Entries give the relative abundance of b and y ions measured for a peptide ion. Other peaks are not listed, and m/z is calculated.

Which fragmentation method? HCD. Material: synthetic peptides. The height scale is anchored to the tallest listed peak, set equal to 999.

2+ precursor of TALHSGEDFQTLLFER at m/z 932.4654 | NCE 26
173.092  71 <b2> / 175.119  92 <y1> / 286.176  23 <b3> /
304.162  44 <y2> / 423.235  363 <b4> / 451.230  137 <y3> /
510.267  226 <b5> / 564.314  110 <y4> / 567.289  33 <b6> /
677.398  47 <y5> / 696.331  85 <b7> / 778.446  102 <y6> /
780.888  189 <b14++> / 789.881  999 <y13++> / 811.358  113 <b8> /
846.423  320 <y14++> / 881.942  61 <y15++> / 906.504  61 <y7> /
958.427  40 <b9> / 1053.573  191 <y8> / 1086.485  48 <b10> /
1168.600  120 <y9> / 1187.533  21 <b11> / 1297.642  59 <y10> /
1300.617  43 <b12> / 1354.664  353 <y11> / 1413.701  51 <b13> /
1441.696  602 <y12> / 1560.769  24 <b14> / 1578.755  97 <y13> /
1689.812  25 <b15> / 1691.839  13 <y14>

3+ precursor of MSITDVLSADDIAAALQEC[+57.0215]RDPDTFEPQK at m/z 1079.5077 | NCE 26
147.113  16 <y1> / 219.080  149 <b2> / 332.164  85 <b3> /
372.224  417 <y3> / 433.212  106 <b4> / 501.267  53 <y4> /
548.238  215 <b5> / 647.307  124 <b6> / 749.383  156 <y6> /
760.391  57 <b7> / 825.365  14 <y13++> / 847.423  25 <b8> /
864.410  18 <y7> / 881.907  33 <y14++> / 917.425  61 <y15++> /
952.944  67 <y16++> / 961.463  263 <y8> / 988.463  110 <y17++> /
1045.005  124 <y18++> / 1076.490  16 <y9> / 1102.518  129 <y19++> /
1148.514  14 <b11> / 1160.031  316 <y20++> / 1187.057  20 <b22++> /
1195.550  347 <y21++> / 1239.066  999 <y22++> / 1295.608  893 <y23++> /
1345.142  209 <y24++> / 1392.621  23 <y11> / 1402.656  235 <y25++> /
1403.672  266 <b14> / 1453.180  240 <y26++> / 1521.664  24 <y12> /
1649.722  20 <y13>

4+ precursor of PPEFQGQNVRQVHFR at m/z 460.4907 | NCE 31
175.119  162 <y1> / 195.113  71 <b2> / 230.127  92 <y3++> /
279.661  11 <y4++> / 314.519  7 <y7+++> / 322.187  270 <y2> /
324.155  167 <b3> / 352.533  35 <y8+++> / 395.220  14 <y9+++> /
414.227  63 <y10+++> / 421.741  141 <y6++> / 456.913  23 <y11+++> /
459.246  249 <y3> / 471.224  231 <b4> / 471.275  181 <y7++> /
505.936  53 <y12+++> / 506.592  27 <b13+++> / 528.297  822 <y8++> /
548.950  10 <y13+++> / 558.315  35 <y4> / 577.291  63 <b10++> /
581.301  655 <y14+++> / 592.326  237 <y9++> / 599.282  98 <b5> /
620.837  999 <y10++> / 641.320  107 <b11++> / 656.304  108 <b6> /
684.866  281 <y11++> / 686.373  55 <y5> / 690.855  75 <b12++> /
758.400  535 <y12++> / 784.362  28 <b7> / 822.921  291 <y13++>

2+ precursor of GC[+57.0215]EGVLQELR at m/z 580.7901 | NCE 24
175.119  141 <y1> / 218.059  558 <b2> / 288.203  119 <y2> /
347.102  200 <b3> / 417.246  209 <y3> / 503.192  241 <b5> /
545.304  400 <y4> / 552.279  124 <y9++> / 616.276  104 <b6> /
658.388  999 <y5> / 757.457  142 <y6> / 814.478  857 <y7> /
873.377  37 <b8> / 943.521  757 <y8>

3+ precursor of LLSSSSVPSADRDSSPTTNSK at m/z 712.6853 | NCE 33
147.113  120 <y1> / 227.175  436 <b2> / 234.145  155 <y2> /
314.207  82 <b3> / 348.188  129 <y3> / 449.235  114 <y4> /
546.768  49 <y10++> / 550.283  31 <y5> / 639.800  34 <y12++> /
647.336  125 <y6> / 683.316  32 <y13++> / 731.842  999 <y14++> /
781.376  141 <y15++> / 821.400  56 <y8> / 824.892  140 <y16++> /
868.408  177 <y17++> / 911.924  215 <y18++> / 955.440  823 <y19++> /
1011.982  111 <y20++> / 1092.528  53 <y10> / 1462.677  329 <y14>

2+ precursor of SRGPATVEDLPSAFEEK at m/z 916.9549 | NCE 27
147.113  159 <y1> / 244.140  111 <b2> / 276.155  407 <y2> /
301.162  39 <b3> / 405.198  195 <y3> / 457.222  42 <b9++> /
469.252  58 <b5> / 513.764  28 <b10++> / 518.253  17 <y9++> /
552.266  264 <y4> / 562.291  29 <b11++> / 570.299  48 <b6> /
605.807  26 <b12++> / 623.304  123 <y5> / 632.309  99 <y11++> /
641.325  65 <b13++> / 669.368  104 <b7> / 710.336  45 <y6> /
714.859  64 <b14++> / 779.381  108 <b15++> / 795.388  27 <y15++> /
798.410  148 <b8> / 807.388  602 <y7> / 843.902  113 <b16++> /
873.439  11 <y16++> / 913.437  999 <b9> / 920.472  618 <y8> /
1026.521  651 <b10> / 1035.499  85 <y9> / 1123.574  21 <b11> /
1164.542  75 <y10> / 1210.606  84 <b12> / 1281.643  218 <b13> /
1364.658  25 <y12> / 1428.712  185 <b14> / 1532.748  15 <y14> /
1557.754  290 <b15> / 1589.769  64 <y15> / 1686.797  152 <b16>

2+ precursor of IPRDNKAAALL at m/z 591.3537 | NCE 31
132.102  488 <y1> / 245.186  365 <y2> / 433.746  476 <b8++> /
469.264  877 <b9++> / 525.806  999 <b10++> / 534.812  525 <y10++> /
724.410  316 <b6> / 795.447  300 <b7> / 866.484  354 <b8> /
937.521  872 <b9>

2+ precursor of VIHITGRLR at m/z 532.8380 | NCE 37
175.119  565 <y1> / 213.160  81 <b2> / 288.203  99 <y2> /
350.219  451 <b3> / 426.762  999 <y7++> / 483.304  219 <y8++> /
602.373  263 <y5> / 715.457  374 <y6> / 852.516  97 <y7>